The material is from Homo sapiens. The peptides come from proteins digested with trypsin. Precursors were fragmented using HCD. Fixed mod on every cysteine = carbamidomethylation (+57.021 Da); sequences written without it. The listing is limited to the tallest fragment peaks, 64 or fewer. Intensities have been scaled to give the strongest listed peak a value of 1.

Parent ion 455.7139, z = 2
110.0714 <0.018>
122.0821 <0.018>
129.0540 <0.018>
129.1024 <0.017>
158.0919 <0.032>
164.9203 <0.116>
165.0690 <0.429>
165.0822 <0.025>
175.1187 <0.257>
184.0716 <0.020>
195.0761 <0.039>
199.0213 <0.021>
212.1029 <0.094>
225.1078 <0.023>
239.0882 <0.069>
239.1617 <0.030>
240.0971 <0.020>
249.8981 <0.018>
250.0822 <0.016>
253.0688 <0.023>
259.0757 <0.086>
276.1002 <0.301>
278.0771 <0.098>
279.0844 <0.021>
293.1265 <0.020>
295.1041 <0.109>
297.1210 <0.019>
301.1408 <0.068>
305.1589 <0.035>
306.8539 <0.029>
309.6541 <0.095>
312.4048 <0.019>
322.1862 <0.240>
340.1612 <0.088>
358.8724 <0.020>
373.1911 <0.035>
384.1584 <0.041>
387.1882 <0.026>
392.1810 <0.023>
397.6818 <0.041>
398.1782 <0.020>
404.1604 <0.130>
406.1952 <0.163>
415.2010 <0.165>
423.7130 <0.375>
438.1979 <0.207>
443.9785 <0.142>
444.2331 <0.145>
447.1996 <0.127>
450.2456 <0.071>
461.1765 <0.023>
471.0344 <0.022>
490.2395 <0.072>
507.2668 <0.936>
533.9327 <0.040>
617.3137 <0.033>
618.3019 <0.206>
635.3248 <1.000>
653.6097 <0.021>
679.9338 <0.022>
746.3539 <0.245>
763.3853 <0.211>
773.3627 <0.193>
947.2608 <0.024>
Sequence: M(+15.99)QQGQFR [confident]
Mods: oxidation on M1 | Formula: C37H59N13O12S | Bond coverage: 6 of 6 | Protein: RIB43A-like with coiled-coils protein 1 (RIBC1, Q8N443) | Protein positions: 155-161 | Protein's organism: Homo sapiens | Order not shown by the fragments: none
Peak annotations:
110.0714 <0.018> ?
122.0821 <0.018> ?
129.0540 <0.018> ?
129.1024 <0.017> ?
158.0919 <0.032> y1-NH3
164.9203 <0.116> ?
165.0690 <0.429> ?
165.0822 <0.025> ?
175.1187 <0.257> y1
184.0716 <0.020> ?
195.0761 <0.039> ?
199.0213 <0.021> ?
212.1029 <0.094> b2-CH4SO
225.1078 <0.023> ?
239.0882 <0.069> ?
239.1617 <0.030> ?
240.0971 <0.020> ?
249.8981 <0.018> ?
250.0822 <0.016> ?
253.0688 <0.023> ?
259.0757 <0.086> b2-NH3
276.1002 <0.301> b2
278.0771 <0.098> ?
279.0844 <0.021> ?
293.1265 <0.020> ?
295.1041 <0.109> ?
297.1210 <0.019> ?
301.1408 <0.068> ?
305.1589 <0.035> y2-NH3
306.8539 <0.029> ?
309.6541 <0.095> y5-NH3^2
312.4048 <0.019> ?
322.1862 <0.240> y2
340.1612 <0.088> b3-CH4SO
358.8724 <0.020> ?
373.1911 <0.035> ?
384.1584 <0.041> ?
387.1882 <0.026> ?
392.1810 <0.023> ?
397.6818 <0.041> ?
398.1782 <0.020> ?
404.1604 <0.130> b3
406.1952 <0.163> ?
415.2010 <0.165> ?
423.7130 <0.375> prec-CH4SO^2
438.1979 <0.207> ?
443.9785 <0.142> ?
444.2331 <0.145> ?
447.1996 <0.127> prec-NH3^2
450.2456 <0.071> y3
461.1765 <0.023> b4
471.0344 <0.022> ?
490.2395 <0.072> y4-NH3
507.2668 <0.936> y4
533.9327 <0.040> ?
617.3137 <0.033> ?
618.3019 <0.206> y5-NH3
635.3248 <1.000> y5
653.6097 <0.021> ?
679.9338 <0.022> ?
746.3539 <0.245> y6-NH3
763.3853 <0.211> y6
773.3627 <0.193> ?
947.2608 <0.024> ?